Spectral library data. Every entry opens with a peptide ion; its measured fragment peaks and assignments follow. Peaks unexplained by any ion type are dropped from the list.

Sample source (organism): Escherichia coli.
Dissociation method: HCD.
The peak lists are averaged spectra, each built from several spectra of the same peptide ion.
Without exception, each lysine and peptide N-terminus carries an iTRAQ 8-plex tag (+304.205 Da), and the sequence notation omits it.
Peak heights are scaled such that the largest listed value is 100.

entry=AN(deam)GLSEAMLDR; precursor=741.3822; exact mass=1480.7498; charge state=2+
m/z, INTENSITY, annotation
175.1203, 100, y1
991.4957, 64, y9
491.2776, 56, b2
376.2485, 54, b1
1106.5197, 27, y10
305.2116, 25, tag ion
605.3113, 16, y5
102.0560, 15, Imm-E
158.0937, 11, y1-NH3
104.0538, 9, Imm-M
273.1211, 7, y2-NH3
948.5018, 7, b7
348.2546, 7, a1
290.1486, 7, y2
$$$$
How sure: very strong